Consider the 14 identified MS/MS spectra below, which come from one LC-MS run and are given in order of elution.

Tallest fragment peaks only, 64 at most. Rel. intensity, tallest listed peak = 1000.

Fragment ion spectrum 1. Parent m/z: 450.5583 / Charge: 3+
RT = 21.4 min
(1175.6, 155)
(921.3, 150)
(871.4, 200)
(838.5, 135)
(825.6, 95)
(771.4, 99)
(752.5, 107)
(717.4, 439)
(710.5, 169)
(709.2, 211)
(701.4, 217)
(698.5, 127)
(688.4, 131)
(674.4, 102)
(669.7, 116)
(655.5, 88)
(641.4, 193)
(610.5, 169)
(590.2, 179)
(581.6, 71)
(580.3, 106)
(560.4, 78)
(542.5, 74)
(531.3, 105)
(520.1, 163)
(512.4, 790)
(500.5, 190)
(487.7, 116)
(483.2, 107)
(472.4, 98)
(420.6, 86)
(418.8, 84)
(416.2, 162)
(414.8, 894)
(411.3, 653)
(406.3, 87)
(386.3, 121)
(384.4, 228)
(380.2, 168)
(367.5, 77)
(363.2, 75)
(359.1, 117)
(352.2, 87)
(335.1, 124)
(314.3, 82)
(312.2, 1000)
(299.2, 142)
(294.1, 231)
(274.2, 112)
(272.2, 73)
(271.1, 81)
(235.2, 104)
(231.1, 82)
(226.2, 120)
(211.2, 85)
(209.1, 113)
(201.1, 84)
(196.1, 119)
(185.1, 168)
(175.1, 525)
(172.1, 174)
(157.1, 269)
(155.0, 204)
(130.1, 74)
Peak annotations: [(312.2, "y2"), (512.4, "y4"), (411.3, "y3"), (175.1, "y1"), (709.2, "b7"), (155.0, "b2-NH3"), (871.4, "y7"), (641.4, "y5"), (172.1, "b2"), (380.2, "b4"), (520.1, "b10(2+)"), (1175.6, "b11"), (838.5, "b8"), (580.3, "b6"), (352.2, "a4"), (363.2, "b4-NH3")]
Likeliest peptide: GNAHVTEETVHR (confidence 99%)

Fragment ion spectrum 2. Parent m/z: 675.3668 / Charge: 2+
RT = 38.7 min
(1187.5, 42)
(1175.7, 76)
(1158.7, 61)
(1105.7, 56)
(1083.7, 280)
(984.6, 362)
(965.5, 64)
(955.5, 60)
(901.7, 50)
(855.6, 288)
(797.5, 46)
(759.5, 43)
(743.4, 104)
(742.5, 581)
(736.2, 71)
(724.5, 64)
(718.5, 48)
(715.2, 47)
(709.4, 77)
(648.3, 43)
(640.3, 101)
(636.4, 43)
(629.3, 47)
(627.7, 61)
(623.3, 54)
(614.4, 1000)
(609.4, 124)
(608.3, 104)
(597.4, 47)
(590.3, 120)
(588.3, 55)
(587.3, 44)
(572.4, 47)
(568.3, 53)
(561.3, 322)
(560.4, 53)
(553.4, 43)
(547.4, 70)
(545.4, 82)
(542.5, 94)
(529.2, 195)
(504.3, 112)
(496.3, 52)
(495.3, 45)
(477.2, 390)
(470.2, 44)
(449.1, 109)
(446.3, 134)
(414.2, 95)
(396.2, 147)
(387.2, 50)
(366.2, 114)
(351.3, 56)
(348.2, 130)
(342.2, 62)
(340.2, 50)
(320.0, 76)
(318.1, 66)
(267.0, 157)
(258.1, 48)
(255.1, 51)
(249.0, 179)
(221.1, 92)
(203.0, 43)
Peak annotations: [(614.4, "y5"), (742.5, "y6"), (477.2, "b4-H2O"), (984.6, "y8"), (855.6, "y7"), (1083.7, "y9"), (249.0, "b2-H2O"), (267.0, "b2"), (348.2, "b3-H2O"), (590.3, "b5-H2O"), (366.2, "b3"), (743.4, "y6 iso1"), (608.3, "b5"), (542.5, "y9(2+)"), (1175.7, "b10"), (724.5, "y6-H2O"), (1158.7, "b10-NH3"), (718.5, "b6-H2O"), (597.4, "y5-NH3"), (495.3, "b4")]
Likeliest peptide: EHVEIKPQVDR (confidence 99%)

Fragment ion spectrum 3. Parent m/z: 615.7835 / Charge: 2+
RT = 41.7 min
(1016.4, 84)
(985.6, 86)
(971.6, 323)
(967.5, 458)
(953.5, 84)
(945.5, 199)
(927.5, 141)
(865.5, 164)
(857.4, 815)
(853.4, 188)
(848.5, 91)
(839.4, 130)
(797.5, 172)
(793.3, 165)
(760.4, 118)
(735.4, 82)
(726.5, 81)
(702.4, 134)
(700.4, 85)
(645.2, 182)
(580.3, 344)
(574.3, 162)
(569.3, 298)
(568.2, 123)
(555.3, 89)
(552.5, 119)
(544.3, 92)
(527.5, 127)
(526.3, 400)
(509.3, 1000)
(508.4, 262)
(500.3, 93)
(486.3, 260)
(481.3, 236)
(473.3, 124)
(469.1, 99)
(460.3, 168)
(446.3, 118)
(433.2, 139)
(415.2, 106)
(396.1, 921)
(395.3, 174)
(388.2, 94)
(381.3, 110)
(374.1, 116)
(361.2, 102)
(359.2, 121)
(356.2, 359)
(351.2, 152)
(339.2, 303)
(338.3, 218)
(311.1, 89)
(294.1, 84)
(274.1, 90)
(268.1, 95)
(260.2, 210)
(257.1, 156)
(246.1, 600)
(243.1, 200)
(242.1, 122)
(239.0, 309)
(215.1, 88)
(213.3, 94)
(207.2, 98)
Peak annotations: [(857.4, "y8"), (246.1, "y2"), (967.5, "b9-H2O"), (356.2, "b3-H2O"), (971.6, "y9"), (486.3, "y9(2+)"), (260.2, "b2"), (243.1, "b2-NH3"), (853.4, "b8-NH3"), (645.2, "y6"), (460.3, "y4"), (574.3, "y5"), (839.4, "y8-H2O"), (568.2, "b5-H2O"), (242.1, "b2-H2O"), (760.4, "y7"), (374.1, "b3"), (361.2, "y3"), (985.6, "b9")]
Likeliest peptide: QMNPDANVDAR (confidence 99%)

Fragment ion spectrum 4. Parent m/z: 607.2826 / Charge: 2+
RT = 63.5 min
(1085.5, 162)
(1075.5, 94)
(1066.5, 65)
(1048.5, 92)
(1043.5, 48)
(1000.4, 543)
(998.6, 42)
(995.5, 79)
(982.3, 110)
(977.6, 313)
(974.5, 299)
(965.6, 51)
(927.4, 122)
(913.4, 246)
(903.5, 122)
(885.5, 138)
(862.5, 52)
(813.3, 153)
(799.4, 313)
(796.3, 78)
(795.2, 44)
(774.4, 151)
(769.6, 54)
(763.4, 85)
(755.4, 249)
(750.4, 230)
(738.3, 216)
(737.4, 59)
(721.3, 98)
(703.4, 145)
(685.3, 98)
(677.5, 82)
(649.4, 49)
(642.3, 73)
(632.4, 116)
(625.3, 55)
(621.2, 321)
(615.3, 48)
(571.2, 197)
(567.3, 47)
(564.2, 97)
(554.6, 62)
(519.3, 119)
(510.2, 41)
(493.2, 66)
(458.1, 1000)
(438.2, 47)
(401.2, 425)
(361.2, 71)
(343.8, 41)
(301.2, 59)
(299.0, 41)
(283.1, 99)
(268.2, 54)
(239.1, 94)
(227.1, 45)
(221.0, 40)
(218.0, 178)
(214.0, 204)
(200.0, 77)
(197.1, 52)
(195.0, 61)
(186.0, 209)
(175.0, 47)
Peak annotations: [(1000.4, "y8"), (401.2, "y3"), (621.2, "y5"), (913.4, "y7"), (750.4, "y6"), (186.0, "a2"), (214.0, "b2"), (813.3, "b7"), (982.3, "y8-H2O"), (283.1, "b3-H2O"), (564.2, "y4"), (796.3, "b7-NH3"), (301.2, "b3"), (197.1, "b2-NH3"), (175.0, "y1"), (795.2, "b7-H2O")]
Likeliest peptide: NVSYEGYPER (confidence 99%)

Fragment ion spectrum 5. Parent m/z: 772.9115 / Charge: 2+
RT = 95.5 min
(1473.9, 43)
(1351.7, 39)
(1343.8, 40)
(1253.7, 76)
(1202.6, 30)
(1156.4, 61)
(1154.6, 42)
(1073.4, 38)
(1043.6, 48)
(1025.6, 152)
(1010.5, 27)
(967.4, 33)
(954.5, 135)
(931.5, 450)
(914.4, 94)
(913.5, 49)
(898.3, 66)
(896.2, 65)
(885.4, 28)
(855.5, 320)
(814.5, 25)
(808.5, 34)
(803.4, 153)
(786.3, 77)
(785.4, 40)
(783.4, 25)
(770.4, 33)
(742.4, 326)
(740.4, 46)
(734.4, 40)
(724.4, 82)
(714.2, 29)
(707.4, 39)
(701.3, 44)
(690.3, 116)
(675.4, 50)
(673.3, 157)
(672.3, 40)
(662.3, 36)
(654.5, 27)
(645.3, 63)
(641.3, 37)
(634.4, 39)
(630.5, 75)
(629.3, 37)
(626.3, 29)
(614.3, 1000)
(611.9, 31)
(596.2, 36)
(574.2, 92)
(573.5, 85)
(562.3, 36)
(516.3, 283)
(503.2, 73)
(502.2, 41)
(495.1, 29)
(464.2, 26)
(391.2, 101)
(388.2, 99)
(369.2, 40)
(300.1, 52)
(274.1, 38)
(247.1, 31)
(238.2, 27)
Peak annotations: [(614.3, "y6"), (931.5, "b8"), (742.4, "y7"), (855.5, "y8"), (673.3, "b6-NH3"), (803.4, "b7"), (1025.6, "y10"), (954.5, "y9"), (690.3, "b6"), (391.2, "b3"), (914.4, "b8-NH3"), (574.2, "b5-NH3"), (724.4, "y7-H2O"), (786.3, "b7-NH3"), (1253.7, "y12"), (503.2, "b4-NH3"), (913.5, "b8-H2O"), (1154.6, "y11"), (502.2, "b4-H2O"), (672.3, "b6-H2O"), (785.4, "b7-H2O"), (274.1, "b2-H2O"), (596.2, "y6-H2O"), (662.3, "a6"), (1202.6, "b11"), (1010.5, "b9-H2O")]
Likeliest peptide: QYVEAVLQPSSPAR (confidence 99%)

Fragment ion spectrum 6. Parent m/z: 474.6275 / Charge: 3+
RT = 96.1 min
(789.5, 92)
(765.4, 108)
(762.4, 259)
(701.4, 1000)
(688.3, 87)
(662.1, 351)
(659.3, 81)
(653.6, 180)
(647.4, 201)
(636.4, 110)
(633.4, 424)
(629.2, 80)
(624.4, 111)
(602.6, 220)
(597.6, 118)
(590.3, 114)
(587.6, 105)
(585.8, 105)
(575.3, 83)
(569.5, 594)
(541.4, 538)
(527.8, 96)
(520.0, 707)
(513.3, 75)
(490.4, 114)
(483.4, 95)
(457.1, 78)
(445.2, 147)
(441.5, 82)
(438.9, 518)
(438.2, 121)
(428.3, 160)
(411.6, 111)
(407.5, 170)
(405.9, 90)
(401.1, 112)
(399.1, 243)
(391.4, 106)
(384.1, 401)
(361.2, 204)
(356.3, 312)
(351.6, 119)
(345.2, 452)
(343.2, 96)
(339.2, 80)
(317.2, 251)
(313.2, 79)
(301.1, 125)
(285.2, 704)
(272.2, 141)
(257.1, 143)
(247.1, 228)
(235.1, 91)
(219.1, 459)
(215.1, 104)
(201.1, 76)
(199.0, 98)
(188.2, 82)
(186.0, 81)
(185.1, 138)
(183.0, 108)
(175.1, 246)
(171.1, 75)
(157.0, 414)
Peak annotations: [(520.0, "y9(2+)"), (285.2, "b3"), (569.5, "y10(2+)"), (541.4, "y5"), (633.4, "y11(2+)"), (157.0, "b2"), (384.1, "b4"), (662.1, "y12(2+)"), (175.1, "y1"), (257.1, "a3 or y2-NH3"), (624.4, "b12(2+) or y11-H2O(2+)"), (483.4, "b5"), (405.9, "y7(2+)"), (441.5, "b8(2+)")]
Likeliest peptide: VGQVVEIRPGLVR (confidence 99%)

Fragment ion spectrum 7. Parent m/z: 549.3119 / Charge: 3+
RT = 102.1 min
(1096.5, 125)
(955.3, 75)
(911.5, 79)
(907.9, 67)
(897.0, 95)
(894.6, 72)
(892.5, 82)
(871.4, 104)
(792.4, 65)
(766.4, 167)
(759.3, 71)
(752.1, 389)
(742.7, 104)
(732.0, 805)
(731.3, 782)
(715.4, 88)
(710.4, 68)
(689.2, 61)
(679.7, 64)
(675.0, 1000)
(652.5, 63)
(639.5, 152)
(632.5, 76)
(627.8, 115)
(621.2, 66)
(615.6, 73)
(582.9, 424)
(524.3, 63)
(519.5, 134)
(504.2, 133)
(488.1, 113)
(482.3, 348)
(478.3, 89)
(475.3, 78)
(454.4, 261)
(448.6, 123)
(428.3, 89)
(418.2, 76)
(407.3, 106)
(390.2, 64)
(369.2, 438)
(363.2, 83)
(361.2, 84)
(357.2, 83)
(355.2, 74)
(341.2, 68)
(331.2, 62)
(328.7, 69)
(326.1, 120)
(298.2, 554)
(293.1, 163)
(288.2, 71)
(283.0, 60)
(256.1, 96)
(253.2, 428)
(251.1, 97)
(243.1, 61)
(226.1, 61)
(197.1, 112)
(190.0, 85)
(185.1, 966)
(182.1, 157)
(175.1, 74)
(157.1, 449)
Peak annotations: [(675.0, "y12(2+)"), (185.1, "b2"), (731.3, "y13(2+)"), (298.2, "b3"), (157.1, "a2"), (369.2, "b4"), (582.9, "y10(2+)"), (482.3, "b5"), (293.1, "y2-NH3"), (639.5, "y11(2+)"), (488.1, "y13(3+)"), (407.3, "y3"), (894.6, "b9")]
Likeliest peptide: ALLALPVTDHAHPYK (confidence 99%)

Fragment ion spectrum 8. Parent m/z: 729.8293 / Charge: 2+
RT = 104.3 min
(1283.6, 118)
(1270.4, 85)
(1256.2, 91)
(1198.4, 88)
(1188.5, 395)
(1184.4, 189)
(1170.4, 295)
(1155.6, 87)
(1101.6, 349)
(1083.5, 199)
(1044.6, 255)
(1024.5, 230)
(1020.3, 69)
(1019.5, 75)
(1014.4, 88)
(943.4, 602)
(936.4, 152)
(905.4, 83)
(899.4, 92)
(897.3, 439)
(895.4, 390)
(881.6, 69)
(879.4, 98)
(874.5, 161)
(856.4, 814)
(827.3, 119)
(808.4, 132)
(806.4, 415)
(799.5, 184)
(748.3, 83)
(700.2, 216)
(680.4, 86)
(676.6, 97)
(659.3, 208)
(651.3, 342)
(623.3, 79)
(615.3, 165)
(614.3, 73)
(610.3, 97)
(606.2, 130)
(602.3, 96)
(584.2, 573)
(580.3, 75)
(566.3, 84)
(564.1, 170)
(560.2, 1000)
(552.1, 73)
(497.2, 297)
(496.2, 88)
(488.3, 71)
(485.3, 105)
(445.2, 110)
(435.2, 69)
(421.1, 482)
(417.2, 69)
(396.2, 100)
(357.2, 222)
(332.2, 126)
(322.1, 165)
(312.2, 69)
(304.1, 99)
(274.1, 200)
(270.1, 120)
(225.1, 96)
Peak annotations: [(560.2, "y5"), (895.4, "y8"), (651.3, "b6"), (1024.5, "y9"), (1184.4, "b11"), (564.1, "b5"), (808.4, "y7"), (332.2, "y3"), (445.2, "y4"), (304.1, "b3"), (899.4, "b8"), (1014.4, "b9"), (1155.6, "y10"), (1270.4, "y11"), (417.2, "b4-H2O"), (435.2, "b4")]
Likeliest peptide: TSDMESTFDLGQK (confidence 99%)

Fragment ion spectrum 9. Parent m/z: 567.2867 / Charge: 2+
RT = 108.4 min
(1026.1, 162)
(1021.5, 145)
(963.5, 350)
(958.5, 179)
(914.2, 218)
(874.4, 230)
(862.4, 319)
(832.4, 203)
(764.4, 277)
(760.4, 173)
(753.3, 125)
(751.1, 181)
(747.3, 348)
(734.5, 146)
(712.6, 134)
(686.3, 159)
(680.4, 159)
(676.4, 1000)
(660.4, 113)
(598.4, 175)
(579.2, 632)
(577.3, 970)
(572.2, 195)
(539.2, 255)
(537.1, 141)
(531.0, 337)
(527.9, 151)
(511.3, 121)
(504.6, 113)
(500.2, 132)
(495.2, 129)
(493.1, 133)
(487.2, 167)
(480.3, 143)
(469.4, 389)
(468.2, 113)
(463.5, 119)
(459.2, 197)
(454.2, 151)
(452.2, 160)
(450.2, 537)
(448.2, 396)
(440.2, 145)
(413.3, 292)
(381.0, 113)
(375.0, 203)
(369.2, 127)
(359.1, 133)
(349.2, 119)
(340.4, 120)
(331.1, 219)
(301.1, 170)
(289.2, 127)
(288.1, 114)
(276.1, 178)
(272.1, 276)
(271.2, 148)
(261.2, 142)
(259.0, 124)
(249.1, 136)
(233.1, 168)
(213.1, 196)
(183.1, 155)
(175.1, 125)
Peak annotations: [(676.4, "y5"), (577.3, "y4"), (448.2, "y3"), (963.5, "y8"), (747.3, "y6"), (862.4, "y7"), (272.1, "b3"), (539.2, "b6-H2O"), (686.3, "b7"), (271.2, "y2-NH3"), (440.2, "b5-H2O"), (359.1, "a4"), (369.2, "b4-H2O"), (175.1, "y1"), (288.1, "y2")]
Likeliest peptide: GITDAVEC[+57.0215]LR (confidence 99%)

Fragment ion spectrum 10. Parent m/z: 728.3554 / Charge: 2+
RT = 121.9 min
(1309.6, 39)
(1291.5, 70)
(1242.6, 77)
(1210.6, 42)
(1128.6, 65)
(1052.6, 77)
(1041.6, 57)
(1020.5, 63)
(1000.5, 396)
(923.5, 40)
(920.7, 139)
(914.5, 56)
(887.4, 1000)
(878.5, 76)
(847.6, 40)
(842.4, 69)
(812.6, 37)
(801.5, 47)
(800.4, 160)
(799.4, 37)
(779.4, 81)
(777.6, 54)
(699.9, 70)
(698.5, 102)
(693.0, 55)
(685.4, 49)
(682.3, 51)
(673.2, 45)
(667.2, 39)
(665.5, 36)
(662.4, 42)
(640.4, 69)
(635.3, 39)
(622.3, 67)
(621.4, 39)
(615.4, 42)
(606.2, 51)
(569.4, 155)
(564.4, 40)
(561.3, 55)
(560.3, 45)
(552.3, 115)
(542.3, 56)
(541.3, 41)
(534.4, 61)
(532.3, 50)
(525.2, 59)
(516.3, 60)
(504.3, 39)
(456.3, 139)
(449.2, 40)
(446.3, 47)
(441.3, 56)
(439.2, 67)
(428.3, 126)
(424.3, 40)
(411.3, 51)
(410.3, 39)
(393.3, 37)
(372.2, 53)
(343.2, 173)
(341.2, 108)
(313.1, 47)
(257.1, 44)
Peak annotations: [(887.4, "y7"), (1000.5, "y8"), (343.2, "b3"), (800.4, "y6"), (569.4, "b5"), (456.3, "b4"), (428.3, "a4"), (552.3, "b5-NH3"), (640.4, "y5"), (439.2, "b4-NH3"), (622.3, "y5-H2O"), (801.5, "y6 iso1"), (541.3, "a5"), (1309.6, "b11"), (799.4, "b7-NH3")]
Likeliest peptide: LDNLISC[+57.0215]YC[+57.0215]AVK (confidence 99%)

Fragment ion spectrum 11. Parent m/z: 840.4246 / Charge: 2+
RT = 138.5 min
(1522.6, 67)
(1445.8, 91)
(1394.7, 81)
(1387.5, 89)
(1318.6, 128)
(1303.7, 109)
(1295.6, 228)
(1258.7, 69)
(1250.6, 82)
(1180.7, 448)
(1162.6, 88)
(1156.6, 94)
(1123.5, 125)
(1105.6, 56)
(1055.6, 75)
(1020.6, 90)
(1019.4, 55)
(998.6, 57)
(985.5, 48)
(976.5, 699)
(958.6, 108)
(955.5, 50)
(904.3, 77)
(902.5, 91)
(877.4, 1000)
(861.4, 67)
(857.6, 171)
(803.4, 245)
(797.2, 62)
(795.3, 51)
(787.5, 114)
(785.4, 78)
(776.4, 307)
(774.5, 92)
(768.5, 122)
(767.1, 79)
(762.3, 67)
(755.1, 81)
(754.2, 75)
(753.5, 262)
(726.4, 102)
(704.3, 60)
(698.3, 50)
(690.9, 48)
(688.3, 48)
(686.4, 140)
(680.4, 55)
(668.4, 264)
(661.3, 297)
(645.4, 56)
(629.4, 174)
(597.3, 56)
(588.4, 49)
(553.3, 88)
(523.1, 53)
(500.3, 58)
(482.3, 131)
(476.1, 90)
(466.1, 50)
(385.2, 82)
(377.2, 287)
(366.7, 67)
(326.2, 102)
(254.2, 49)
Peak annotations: [(877.4, "y8"), (976.5, "y9"), (1180.7, "y11"), (776.4, "y7"), (661.3, "y6"), (377.2, "y3"), (753.5, "y14(2+)"), (803.4, "b8"), (1295.6, "y12"), (686.4, "b7-H2O"), (482.3, "b5-H2O"), (1123.5, "y10"), (1303.7, "b13"), (958.6, "y9-H2O"), (476.1, "y4"), (553.3, "y10-H2O(2+)"), (1162.6, "y11-H2O"), (385.2, "b4"), (785.4, "b8-H2O"), (904.3, "b9"), (704.3, "b7"), (500.3, "b5"), (1105.6, "y10-H2O"), (1019.4, "b10"), (254.2, "b3-H2O")]
Likeliest peptide: SSPLDGFVTDANVTTR (confidence 99%)

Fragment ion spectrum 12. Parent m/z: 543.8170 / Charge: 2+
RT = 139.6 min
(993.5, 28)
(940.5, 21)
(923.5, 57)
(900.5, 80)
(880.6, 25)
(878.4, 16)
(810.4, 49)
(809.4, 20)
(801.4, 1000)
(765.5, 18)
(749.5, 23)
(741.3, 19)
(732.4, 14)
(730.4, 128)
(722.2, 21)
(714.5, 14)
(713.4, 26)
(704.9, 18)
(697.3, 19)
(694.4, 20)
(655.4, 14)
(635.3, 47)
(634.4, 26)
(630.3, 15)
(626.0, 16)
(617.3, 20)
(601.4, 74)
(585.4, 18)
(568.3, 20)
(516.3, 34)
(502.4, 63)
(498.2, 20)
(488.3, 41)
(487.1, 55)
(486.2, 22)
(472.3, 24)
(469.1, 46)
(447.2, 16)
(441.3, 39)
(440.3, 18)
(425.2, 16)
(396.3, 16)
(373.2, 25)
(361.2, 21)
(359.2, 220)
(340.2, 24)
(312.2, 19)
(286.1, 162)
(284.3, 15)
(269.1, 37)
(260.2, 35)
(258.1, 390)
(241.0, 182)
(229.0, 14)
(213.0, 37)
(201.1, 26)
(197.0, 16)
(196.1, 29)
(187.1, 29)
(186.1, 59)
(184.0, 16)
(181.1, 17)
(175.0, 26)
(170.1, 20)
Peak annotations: [(801.4, "y7"), (258.1, "a2"), (286.1, "b2"), (730.4, "y6"), (900.5, "y8"), (601.4, "y5"), (502.4, "y4"), (269.1, "b2-NH3"), (260.2, "y2"), (713.4, "y6-NH3"), (373.2, "y3"), (340.2, "b3-NH3"), (486.2, "b4"), (940.5, "b8"), (809.4, "b7-H2O"), (714.5, "y6-NH3 iso1")]
Likeliest peptide: WVAEVELLK (confidence 99%)

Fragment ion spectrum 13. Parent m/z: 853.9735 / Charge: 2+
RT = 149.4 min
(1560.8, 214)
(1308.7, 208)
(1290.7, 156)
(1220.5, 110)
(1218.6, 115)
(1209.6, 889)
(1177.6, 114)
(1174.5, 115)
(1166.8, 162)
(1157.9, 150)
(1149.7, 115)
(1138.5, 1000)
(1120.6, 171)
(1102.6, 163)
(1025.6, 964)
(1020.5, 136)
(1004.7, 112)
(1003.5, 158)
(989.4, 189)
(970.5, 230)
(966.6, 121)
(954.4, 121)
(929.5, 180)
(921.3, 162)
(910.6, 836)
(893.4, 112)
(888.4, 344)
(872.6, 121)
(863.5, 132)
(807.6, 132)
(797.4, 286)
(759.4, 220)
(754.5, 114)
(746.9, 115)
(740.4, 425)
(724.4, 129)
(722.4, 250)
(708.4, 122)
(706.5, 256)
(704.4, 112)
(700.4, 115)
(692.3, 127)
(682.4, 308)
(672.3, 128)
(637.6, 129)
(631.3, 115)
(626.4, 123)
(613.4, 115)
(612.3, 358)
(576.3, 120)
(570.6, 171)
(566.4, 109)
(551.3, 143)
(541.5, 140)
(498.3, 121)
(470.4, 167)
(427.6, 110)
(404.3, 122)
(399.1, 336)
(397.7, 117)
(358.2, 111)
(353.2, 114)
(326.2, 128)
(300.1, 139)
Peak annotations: [(1138.5, "y11"), (1025.6, "y10"), (1209.6, "y12"), (910.6, "y9"), (740.4, "y7"), (612.3, "y6"), (399.1, "b3"), (682.4, "b6"), (797.4, "b7"), (722.4, "y7-H2O"), (1560.8, "b15"), (1308.7, "y13"), (1120.6, "y11-H2O"), (470.4, "a4"), (1290.7, "y13-H2O"), (551.3, "b5-H2O"), (404.3, "y4"), (498.3, "b4"), (613.4, "y6 iso1"), (893.4, "y9-NH3")]
Likeliest peptide: VLWVALDGLQHADAAK (confidence 95%)

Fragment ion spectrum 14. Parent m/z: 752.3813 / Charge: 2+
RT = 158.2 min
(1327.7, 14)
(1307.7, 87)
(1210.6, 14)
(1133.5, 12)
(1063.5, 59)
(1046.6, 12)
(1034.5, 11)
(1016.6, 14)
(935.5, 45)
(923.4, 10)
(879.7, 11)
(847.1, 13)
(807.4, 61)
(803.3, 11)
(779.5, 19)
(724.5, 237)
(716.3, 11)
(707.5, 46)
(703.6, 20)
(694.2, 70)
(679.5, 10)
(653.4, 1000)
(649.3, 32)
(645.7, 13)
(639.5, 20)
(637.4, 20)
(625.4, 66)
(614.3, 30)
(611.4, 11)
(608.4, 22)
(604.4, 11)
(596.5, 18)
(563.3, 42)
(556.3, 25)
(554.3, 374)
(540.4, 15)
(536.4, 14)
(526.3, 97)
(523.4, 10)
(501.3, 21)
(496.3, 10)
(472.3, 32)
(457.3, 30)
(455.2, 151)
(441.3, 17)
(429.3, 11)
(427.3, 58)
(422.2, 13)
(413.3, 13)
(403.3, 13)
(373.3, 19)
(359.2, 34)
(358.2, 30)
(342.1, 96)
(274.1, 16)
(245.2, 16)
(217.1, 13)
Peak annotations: [(1307.7, "y10"), (694.2, "y5"), (807.4, "y6"), (1063.5, "y8"), (935.5, "y7"), (563.3, "y4"), (403.3, "y3")]
Likeliest peptide: PVPFQQLMC[+57.0215]EVR (confidence 90%)

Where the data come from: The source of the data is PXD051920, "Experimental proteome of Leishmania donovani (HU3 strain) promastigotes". Species: Leishmania donovani. Deep proteome profiling of Leishmania donovani HU3 promastigotes used for proteogenomic re-annotation of the genome, including new protein-coding genes, N-terminal extensions and post-translational modifications. A single cultured sample was digested by different procedures (S-Trap or in-gel, trypsin or chymotrypsin) and analysed by LC-MS/MS; there are no experimental groups. Recorded for this sample: strain: HU3; material: promastigote cells; time: mid-logarithmic growth phase; medium: RPMI with 10% fetal bovine serum and hemin. The enzyme used for digestion was trypsin. The spectra were recorded on LTQ Orbitrap Velos. The fragment scans are low resolution (about ±0.5 m/z).